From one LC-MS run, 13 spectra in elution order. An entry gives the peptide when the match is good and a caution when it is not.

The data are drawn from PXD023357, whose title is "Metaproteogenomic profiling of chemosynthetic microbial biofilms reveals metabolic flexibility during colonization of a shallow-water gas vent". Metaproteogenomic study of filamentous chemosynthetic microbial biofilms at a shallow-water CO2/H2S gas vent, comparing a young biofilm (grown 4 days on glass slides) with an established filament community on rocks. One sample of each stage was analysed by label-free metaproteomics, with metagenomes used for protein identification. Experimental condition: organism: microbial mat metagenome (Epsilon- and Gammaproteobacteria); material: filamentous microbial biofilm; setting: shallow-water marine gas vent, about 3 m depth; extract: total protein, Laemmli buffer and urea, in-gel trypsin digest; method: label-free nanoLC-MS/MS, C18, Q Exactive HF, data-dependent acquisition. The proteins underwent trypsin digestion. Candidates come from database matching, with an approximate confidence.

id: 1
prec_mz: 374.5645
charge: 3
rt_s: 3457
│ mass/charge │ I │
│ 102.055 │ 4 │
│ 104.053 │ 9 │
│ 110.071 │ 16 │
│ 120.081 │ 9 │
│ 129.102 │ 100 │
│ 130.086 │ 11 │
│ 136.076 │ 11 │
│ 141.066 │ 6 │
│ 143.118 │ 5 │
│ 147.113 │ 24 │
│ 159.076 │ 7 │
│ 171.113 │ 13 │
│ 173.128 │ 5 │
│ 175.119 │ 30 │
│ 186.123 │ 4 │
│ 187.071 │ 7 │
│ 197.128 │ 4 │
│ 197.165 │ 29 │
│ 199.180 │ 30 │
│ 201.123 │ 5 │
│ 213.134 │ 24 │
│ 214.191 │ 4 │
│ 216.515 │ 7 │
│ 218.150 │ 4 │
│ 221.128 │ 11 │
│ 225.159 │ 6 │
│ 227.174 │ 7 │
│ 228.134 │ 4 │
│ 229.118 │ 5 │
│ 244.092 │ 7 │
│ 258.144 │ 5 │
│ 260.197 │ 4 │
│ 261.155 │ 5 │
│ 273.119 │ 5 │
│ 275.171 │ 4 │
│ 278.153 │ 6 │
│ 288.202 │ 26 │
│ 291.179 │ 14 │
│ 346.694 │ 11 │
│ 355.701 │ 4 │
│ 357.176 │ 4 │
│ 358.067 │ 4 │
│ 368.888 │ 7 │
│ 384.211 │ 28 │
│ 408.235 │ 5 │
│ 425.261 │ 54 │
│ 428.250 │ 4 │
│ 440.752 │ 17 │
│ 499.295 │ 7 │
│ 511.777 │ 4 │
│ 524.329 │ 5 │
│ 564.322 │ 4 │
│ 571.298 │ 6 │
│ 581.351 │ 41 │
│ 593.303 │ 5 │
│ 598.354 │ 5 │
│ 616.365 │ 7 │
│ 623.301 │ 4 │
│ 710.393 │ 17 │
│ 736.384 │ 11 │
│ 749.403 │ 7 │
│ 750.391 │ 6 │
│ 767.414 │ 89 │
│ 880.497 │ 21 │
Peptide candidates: no reliable match
Measured neutral mass: 1120.672 Da

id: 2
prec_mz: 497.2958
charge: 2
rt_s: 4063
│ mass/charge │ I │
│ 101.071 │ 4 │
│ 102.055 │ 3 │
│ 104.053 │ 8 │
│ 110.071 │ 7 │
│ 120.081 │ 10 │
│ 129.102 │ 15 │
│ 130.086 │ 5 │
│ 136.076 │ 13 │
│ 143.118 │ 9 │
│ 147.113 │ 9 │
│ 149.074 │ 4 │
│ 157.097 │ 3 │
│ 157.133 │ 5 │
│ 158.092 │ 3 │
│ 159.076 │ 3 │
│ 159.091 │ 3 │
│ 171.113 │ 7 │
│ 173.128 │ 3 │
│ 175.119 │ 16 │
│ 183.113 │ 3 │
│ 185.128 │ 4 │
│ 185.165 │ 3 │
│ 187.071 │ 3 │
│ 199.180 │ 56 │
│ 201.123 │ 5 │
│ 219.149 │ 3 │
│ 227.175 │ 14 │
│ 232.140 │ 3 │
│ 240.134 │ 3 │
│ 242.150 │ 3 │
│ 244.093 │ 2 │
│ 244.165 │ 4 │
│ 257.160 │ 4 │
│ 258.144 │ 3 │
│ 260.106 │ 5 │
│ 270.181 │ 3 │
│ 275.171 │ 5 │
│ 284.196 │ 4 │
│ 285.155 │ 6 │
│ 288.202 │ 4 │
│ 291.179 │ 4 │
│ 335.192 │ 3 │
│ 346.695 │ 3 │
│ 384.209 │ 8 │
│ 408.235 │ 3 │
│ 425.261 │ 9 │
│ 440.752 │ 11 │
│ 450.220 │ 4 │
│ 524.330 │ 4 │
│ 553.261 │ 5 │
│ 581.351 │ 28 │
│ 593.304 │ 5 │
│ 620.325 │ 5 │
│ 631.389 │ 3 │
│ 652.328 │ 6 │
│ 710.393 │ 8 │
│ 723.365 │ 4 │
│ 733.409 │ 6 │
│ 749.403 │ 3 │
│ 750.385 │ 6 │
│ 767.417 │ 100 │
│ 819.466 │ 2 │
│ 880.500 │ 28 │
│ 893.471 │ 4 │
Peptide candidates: unassigned
Measured neutral mass: 992.577 Da

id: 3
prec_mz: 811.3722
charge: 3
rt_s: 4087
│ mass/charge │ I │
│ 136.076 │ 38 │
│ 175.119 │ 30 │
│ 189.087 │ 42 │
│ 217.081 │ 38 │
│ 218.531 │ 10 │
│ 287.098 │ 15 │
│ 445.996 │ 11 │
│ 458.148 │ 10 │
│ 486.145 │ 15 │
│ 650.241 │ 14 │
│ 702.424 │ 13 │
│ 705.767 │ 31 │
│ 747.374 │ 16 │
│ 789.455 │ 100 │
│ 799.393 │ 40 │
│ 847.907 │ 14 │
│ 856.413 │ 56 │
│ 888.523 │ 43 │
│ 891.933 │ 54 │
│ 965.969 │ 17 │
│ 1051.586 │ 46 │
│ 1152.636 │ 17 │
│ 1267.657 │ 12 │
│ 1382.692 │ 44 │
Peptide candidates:
- SEDGNFANSQN[+0.9840]DTYVSGTQIKR	probable, 90%
- SEDGNFANSQ[+0.9840]NDTYVSGTQIKR	unlikely, 5%
Explained intensity: 87%
Measured neutral mass: 2431.095 Da
Ions assigned, taking the likeliest candidate:
- y7, 789.455
- y15²⁺, 856.413
- y16²⁺, 891.933
- y9, 1051.586
- y12, 1382.692
- y8, 888.523
- a2, 189.087
- y14²⁺, 799.393
- b2, 217.081
- imm Y, 136.076
- y1, 175.119
- y10, 1152.636
- b5-NH3, 486.145
- int DGN, 287.098
- b6, 650.241
- y15-NH3²⁺, 847.907
- y6, 702.424
- y11, 1267.657

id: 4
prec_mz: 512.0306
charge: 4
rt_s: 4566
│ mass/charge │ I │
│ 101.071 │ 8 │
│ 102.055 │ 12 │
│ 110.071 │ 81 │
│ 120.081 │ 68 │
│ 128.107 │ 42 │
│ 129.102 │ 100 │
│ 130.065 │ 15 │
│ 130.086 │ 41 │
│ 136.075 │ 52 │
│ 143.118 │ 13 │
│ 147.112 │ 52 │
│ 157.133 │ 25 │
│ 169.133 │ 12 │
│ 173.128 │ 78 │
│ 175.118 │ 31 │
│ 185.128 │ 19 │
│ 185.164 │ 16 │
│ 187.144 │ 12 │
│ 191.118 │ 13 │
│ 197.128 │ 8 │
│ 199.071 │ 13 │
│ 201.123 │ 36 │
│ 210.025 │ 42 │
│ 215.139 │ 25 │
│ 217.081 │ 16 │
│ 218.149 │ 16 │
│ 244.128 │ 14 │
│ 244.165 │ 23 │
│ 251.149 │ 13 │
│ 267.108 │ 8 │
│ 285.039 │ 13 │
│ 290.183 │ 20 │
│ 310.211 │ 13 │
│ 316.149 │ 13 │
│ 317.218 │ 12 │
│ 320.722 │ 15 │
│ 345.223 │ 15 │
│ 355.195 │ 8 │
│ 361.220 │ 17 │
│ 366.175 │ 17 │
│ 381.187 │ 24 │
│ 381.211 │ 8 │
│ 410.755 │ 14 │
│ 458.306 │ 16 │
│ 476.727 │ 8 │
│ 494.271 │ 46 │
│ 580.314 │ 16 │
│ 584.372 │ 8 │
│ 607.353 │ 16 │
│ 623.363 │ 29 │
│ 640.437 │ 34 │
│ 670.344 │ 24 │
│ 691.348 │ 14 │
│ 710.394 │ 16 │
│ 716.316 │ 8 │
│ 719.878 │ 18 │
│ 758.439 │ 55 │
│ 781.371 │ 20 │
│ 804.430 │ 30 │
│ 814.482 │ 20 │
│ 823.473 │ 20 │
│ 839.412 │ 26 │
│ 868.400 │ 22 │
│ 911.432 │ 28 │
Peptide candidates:
- KN[+0.9840]HIIVSEVEHPATIASAK	probable, 85%
- something else	unlikely, 15%
Explained intensity: 36%
Measured neutral mass: 2044.093 Da
Ions assigned:
- y1-H2O, 129.102
- imm H, 110.071
- y8, 758.439
- y1, 147.112
- b4, 494.271
- y1-NH3, 130.086
- y2-NH3, 201.123
- b3, 381.187
- y13²⁺, 670.344
- y14²⁺, 719.878
- int N[+0.9840]HI, 366.175
- y2, 218.149
- b5, 607.353
- b2, 244.128
- int VSE, 316.149
- imm E, 102.055

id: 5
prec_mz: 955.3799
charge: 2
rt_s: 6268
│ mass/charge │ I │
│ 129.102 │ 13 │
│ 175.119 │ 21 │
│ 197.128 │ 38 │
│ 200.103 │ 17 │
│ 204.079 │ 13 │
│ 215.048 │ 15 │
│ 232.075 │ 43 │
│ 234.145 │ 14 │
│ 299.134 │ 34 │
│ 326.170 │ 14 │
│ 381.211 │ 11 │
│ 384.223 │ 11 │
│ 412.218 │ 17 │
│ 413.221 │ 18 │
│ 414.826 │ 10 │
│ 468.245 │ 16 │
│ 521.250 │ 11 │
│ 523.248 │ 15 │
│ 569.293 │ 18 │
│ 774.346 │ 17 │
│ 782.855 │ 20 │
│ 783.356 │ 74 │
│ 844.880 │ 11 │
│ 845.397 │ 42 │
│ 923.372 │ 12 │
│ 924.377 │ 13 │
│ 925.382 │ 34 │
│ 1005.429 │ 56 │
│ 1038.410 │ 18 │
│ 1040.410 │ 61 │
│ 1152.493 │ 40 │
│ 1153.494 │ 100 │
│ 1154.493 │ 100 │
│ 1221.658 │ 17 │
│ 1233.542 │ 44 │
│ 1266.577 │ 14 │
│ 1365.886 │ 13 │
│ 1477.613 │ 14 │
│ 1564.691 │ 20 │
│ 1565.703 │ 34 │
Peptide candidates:
- AC[+57.0215]AEDEDIC[+57.0215]FETSFSK selected as M+1	probable, 90%
Explained intensity: 26%
Measured neutral mass: 1908.745 Da (M+1 peak)
Ions assigned:
- y8, 1005.429
- y10, 1233.542
- b2, 232.075
- y7, 845.397
- y5, 569.293
- y4, 468.245
- y2, 234.145
- y12, 1477.613
- y1-H2O, 129.102
- a2, 204.079
- y3, 381.211

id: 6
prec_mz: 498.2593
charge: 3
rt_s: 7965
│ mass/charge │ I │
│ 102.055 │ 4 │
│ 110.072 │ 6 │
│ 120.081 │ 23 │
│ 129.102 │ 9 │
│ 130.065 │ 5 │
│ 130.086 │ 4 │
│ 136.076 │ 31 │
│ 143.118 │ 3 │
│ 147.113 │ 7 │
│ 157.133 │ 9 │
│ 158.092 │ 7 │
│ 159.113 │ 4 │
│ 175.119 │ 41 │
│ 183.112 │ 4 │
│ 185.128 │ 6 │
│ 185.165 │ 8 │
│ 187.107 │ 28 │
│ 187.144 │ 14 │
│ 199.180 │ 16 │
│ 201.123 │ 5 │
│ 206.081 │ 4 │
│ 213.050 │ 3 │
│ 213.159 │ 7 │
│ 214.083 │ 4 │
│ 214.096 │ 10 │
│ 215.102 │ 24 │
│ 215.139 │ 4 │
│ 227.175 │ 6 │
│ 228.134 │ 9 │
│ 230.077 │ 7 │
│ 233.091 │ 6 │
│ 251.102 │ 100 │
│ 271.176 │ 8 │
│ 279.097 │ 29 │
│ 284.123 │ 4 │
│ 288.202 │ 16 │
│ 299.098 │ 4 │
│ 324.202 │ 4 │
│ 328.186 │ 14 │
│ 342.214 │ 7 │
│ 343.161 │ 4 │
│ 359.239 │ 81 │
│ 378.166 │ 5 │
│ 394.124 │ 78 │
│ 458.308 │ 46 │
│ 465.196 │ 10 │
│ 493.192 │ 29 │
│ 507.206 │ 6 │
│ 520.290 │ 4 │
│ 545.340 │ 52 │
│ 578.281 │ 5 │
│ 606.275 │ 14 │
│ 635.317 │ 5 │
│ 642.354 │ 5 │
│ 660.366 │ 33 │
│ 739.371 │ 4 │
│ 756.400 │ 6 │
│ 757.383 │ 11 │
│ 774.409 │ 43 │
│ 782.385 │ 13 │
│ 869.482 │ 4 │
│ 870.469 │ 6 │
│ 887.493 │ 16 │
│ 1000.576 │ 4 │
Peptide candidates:
- DYDVLLDEAVALR selected as M+1	probable, 90%
Explained intensity: 64%
Measured neutral mass: 1491.756 Da (M+1 peak)
Ions assigned:
- a2, 251.102
- y3, 359.239
- b3, 394.124
- y4, 458.308
- y1, 175.119
- imm Y, 136.076
- b4, 493.192
- b2, 279.097
- int DV-CO, 187.107
- int DV, 215.102
- int LL-CO, 199.180
- y2, 288.202
- int DVL, 328.186
- b5, 606.275
- a4, 465.196
- int AL-CO, 157.133
- int VL-CO, 185.165
- y2-NH3, 271.176
- int VL, 213.159
- y1-NH3, 158.092
- y3-NH3, 342.214
- int AL, 185.128
- int LL, 227.175
- a5, 578.281
- int YDV, 378.166
- imm E, 102.055

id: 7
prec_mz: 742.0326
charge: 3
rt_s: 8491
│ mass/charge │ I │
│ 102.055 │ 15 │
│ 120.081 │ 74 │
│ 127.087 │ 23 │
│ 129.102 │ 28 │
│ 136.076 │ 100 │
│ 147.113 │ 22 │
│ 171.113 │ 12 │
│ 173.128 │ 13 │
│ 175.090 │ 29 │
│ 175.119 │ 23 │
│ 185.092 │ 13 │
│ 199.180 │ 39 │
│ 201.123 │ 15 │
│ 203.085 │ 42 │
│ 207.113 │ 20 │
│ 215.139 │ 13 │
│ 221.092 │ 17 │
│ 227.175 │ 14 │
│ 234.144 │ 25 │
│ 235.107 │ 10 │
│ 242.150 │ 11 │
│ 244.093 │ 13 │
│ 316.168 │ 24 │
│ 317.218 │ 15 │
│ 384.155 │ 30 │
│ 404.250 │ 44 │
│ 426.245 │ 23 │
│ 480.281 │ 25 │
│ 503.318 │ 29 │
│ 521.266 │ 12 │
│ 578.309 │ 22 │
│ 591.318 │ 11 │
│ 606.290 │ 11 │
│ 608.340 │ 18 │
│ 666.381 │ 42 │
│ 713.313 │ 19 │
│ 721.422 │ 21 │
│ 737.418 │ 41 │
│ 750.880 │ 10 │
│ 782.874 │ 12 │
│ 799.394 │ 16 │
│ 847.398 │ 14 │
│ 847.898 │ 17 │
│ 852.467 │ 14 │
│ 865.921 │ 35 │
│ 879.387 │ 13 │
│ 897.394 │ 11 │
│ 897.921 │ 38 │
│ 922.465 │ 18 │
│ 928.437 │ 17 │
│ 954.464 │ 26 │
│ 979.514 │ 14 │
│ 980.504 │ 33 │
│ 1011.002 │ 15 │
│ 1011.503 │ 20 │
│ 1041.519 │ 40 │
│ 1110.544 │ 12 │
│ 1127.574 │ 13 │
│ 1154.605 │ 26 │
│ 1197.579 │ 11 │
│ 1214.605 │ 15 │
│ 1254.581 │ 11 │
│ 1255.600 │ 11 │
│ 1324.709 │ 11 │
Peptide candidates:
- AMLLTEM[+15.9949]VDEEVAMREIAR selected as M+1	possible, 55%
- AMLLTEMVDEEVAM[+15.9949]REIAR selected as M+1	unlikely, 35%
Measured neutral mass: 2223.076 Da (M+1 peak)
Ions assigned, taking the likeliest candidate:
- b2, 203.085
- y15²⁺, 897.921
- y15-CH4SO²⁺, 865.921
- a2, 175.090
- y16²⁺, 954.464
- b3, 316.168
- y1, 175.119
- y17²⁺ isotope, 1011.503
- y16-CH4SO²⁺, 922.465
- y14²⁺ isotope, 847.898
- imm E, 102.055
- y17²⁺, 1011.002
- y14²⁺, 847.398
- y13²⁺, 782.874
- y13-CH4SO²⁺, 750.880

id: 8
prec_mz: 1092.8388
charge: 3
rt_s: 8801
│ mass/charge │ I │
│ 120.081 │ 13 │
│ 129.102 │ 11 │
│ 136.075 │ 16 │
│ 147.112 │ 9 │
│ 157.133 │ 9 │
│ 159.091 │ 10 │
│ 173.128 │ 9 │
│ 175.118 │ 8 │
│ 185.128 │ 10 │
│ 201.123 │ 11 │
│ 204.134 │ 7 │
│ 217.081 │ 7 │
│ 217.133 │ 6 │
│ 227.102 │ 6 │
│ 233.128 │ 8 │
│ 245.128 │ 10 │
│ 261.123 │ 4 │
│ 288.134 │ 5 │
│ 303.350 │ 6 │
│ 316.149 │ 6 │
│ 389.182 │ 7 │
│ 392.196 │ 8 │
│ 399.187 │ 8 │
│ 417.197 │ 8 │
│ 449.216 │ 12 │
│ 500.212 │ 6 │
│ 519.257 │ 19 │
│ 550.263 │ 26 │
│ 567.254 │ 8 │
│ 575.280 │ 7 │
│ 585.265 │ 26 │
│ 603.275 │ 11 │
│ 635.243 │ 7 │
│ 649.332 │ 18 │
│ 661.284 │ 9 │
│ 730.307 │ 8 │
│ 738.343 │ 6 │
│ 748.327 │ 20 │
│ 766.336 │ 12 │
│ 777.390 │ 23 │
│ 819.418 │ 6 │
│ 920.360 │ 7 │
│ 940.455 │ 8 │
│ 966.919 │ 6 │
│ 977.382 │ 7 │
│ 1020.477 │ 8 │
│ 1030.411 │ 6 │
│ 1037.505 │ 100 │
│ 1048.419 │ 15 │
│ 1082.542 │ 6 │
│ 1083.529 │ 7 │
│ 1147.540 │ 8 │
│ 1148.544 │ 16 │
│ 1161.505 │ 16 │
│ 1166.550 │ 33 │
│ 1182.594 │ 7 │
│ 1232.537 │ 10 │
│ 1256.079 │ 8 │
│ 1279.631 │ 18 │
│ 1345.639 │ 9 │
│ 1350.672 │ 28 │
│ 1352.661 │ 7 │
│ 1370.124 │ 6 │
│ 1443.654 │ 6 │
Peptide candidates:
- SIDTWYPEFGTESGN[+0.9840]GAIAIEPYGAVTNMGK	probable, 90%
Explained intensity: 75%
Measured neutral mass: 3275.495 Da
Ions assigned:
- y10, 1037.505
- y11, 1166.550
- y13, 1350.672
- b5-H2O, 585.265
- y5, 550.263
- y8, 777.390
- b6-H2O, 748.327
- y10²⁺, 519.257
- y12, 1279.631
- y6, 649.332
- y11-H2O, 1148.544
- imm Y, 136.075
- imm F, 120.081
- y4, 449.216
- b6, 766.336
- b2, 201.123
- y1-H2O, 129.102
- b5, 603.275
- int AI, 185.128
- imm W, 159.091
- y1, 147.112
- int PEFGTE, 661.284
- a2, 173.128
- int AI-CO, 157.133
- b4, 417.197
- int YP-CO, 233.128
- y10-NH3, 1020.477
- b4-H2O, 399.187
- y9, 940.455
- y25²⁺, 1256.079
- a5, 575.280
- y2, 204.134
- int DT, 217.081
- int PYGA, 389.182
- a6, 738.343
- b3, 316.149
- int PE, 227.102
- int TW, 288.134
- int YP, 261.123

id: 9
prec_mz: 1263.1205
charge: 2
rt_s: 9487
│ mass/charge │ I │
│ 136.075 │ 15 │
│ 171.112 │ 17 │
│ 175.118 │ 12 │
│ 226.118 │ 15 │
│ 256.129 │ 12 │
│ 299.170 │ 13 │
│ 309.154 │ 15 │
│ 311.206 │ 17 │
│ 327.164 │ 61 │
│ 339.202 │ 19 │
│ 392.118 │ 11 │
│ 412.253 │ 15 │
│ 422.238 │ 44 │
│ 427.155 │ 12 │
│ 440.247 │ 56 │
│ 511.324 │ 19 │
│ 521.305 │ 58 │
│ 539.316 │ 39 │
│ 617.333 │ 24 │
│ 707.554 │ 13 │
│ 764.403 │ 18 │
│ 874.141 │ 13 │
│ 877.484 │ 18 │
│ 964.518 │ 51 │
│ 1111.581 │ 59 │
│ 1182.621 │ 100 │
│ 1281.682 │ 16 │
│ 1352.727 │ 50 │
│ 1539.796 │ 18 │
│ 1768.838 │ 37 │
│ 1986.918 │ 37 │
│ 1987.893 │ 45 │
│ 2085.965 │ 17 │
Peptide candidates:
- TPGALVSMDN[+0.9840]GEAVAFSIFNLQSR	likely, 70%
- something else	unlikely, 30%
Measured neutral mass: 2524.226 Da
Ions assigned:
- y10, 1182.621
- b4, 327.164
- y9, 1111.581
- b6-H2O, 521.305
- b5, 440.247
- y8, 964.518
- y12, 1352.727
- b5-H2O, 422.238
- b6, 539.316
- y16, 1768.838
- y18, 1986.918
- y5, 617.333
- a6, 511.324
- int PGAL, 339.202
- y6, 764.403
- y7, 877.484
- y19, 2085.965
- a2, 171.112
- y11, 1281.682
- b4-H2O, 309.154
- a5, 412.253
- int PGA, 226.118
- a4, 299.170
- b3, 256.129
- y1, 175.118

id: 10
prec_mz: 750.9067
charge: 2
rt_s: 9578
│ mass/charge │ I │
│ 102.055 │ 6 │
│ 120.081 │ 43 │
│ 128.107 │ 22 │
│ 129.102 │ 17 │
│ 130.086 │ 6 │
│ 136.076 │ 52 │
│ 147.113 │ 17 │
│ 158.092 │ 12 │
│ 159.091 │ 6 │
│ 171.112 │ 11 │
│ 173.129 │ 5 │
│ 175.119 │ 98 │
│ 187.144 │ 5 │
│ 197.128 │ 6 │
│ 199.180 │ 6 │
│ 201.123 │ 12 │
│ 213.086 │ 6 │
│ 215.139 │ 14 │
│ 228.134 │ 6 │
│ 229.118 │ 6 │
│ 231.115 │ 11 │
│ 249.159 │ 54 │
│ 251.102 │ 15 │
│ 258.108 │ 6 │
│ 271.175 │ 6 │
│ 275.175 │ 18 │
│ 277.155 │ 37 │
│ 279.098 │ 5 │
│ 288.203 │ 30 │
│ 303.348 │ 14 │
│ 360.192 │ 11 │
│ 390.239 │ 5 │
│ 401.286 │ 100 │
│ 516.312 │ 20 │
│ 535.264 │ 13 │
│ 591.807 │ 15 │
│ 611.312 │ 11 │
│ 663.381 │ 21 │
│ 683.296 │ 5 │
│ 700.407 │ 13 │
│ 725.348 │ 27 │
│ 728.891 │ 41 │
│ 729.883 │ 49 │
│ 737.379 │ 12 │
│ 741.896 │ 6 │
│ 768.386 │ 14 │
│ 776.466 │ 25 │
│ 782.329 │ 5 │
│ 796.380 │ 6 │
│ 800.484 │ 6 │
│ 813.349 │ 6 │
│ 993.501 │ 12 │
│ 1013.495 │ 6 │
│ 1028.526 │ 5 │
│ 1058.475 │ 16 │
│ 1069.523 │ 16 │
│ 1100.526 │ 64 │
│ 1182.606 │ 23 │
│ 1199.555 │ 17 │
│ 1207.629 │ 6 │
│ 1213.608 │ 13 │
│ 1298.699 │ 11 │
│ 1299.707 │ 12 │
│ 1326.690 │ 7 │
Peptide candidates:
- YILTPDIFDILR with a sodium ion in place of a proton (+21.982 Da) (unlocalised)	probable, 90%
Measured neutral mass: 1499.799 Da
Ions assigned:
- y3, 401.286
- y1, 175.119
- b9, 1100.526
- a2, 249.159
- imm Y, 136.076
- imm F, 120.081
- b2, 277.155
- y2, 288.203
- b6, 725.348
- y6, 776.466
- y5, 663.381
- y4, 516.312
- int D[+21.9819]I, 251.102
- int LT, 215.139
- b10, 1213.608
- int DI-CO, 201.123
- a11 isotope, 1299.707
- y8-NH3, 993.501
- y1-NH3, 158.092
- a11, 1298.699
- b11, 1326.690
- int LT-H2O, 197.128
- precursor-H2O²⁺, 741.896
- int DI, 229.118
- y2-NH3, 271.175
- y10-NH3, 1207.629
- int LT-CO, 187.144
- b3, 390.239

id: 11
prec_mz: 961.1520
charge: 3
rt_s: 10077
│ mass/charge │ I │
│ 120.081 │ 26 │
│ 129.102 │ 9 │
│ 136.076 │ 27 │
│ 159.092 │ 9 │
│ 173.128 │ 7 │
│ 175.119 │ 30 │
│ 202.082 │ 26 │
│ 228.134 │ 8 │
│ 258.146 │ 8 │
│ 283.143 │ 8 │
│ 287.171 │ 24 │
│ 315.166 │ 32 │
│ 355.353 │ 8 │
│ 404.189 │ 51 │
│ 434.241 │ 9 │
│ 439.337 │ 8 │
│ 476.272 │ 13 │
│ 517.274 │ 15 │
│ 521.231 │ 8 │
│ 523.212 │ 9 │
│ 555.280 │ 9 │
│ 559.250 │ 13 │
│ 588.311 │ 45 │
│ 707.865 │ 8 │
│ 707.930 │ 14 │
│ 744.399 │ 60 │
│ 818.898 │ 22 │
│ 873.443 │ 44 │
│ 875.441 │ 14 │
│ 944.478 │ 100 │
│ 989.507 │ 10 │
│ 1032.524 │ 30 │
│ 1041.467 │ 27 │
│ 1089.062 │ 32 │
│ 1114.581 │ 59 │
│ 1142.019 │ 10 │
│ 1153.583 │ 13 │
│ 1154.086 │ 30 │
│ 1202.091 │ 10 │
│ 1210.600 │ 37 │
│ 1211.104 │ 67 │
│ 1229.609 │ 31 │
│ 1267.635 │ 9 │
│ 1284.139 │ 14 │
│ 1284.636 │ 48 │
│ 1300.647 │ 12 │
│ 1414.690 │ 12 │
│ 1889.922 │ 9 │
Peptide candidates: unassigned
Measured neutral mass: 2880.434 Da

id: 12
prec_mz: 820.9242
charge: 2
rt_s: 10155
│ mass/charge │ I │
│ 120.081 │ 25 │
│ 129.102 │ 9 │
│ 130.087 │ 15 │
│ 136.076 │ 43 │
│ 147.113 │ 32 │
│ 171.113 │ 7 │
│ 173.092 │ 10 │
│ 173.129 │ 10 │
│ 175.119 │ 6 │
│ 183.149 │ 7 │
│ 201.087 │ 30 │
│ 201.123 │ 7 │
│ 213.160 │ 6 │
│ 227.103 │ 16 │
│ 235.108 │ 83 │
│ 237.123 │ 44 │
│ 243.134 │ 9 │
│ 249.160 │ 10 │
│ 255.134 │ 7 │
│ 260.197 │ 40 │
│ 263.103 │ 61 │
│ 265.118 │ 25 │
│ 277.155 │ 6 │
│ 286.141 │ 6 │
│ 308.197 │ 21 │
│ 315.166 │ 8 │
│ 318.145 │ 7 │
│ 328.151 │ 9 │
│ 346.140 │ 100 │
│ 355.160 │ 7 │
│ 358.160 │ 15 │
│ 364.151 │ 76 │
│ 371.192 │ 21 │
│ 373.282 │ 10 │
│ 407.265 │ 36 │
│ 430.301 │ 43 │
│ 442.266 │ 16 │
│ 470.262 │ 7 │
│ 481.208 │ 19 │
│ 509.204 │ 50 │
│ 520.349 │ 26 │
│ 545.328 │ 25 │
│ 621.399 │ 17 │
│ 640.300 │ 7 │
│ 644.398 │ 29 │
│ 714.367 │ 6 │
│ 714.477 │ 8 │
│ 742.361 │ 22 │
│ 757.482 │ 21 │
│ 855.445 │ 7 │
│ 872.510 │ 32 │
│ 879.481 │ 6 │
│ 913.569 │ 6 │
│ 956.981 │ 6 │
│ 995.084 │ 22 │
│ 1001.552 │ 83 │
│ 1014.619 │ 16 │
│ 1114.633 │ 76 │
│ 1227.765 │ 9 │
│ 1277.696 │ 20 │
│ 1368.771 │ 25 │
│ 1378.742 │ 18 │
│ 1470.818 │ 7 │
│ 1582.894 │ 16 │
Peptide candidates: not identified
Measured neutral mass: 1639.834 Da

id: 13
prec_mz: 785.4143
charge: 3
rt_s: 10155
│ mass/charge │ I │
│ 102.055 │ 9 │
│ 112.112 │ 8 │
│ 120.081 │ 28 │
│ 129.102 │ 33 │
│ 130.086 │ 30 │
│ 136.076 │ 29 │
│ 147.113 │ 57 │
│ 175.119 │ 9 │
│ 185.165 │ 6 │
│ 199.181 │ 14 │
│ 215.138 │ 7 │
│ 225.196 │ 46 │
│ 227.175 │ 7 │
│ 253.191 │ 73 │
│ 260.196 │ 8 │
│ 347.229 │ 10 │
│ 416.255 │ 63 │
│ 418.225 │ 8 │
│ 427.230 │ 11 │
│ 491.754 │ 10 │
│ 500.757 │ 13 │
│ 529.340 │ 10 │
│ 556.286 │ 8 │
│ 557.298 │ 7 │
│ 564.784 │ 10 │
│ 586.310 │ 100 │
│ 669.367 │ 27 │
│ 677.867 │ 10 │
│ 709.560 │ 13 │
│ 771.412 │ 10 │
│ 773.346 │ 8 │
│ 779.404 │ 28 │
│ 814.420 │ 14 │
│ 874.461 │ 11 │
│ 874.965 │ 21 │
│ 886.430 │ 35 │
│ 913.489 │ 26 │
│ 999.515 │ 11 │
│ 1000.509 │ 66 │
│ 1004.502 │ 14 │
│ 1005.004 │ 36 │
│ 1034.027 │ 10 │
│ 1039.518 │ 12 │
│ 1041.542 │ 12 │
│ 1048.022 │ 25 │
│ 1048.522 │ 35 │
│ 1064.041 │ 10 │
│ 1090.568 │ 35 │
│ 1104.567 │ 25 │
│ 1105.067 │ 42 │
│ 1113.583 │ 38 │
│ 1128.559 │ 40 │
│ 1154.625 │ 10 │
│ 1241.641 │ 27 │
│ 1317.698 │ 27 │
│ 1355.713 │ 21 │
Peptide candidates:
- ARQEAITTELIEIISGMESLK with a sodium ion in place of a proton (+21.982 Da) (unlocalised)	probable, 90%
Measured neutral mass: 2353.221 Da
Ions assigned:
- b9, 1000.509
- y1, 147.113
- b20²⁺ isotope, 1105.067
- y10, 1128.559
- b10, 1113.583
- y8, 886.430
- b19²⁺ isotope, 1048.522
- y1-H2O, 129.102
- y1-NH3, 130.086
- precursor-H2O³⁺, 779.404
- b6, 669.367
- y11, 1241.641
- b19²⁺, 1048.022
- b20²⁺, 1104.567
- b12, 1355.713
- int LI-CO, 199.181
- b18²⁺, 1004.502
- b9²⁺, 500.757
- y9, 999.515
- b8-H2O²⁺, 427.230
- y3, 347.229
- y10²⁺, 564.784
- b9-H2O²⁺, 491.754
- y12²⁺, 677.867
- y19²⁺, 1064.041
- imm E, 102.055
- y7, 773.346
- b5, 556.286
- y2, 260.196
- b10²⁺, 557.298
- int IT, 215.138
- int LI, 227.175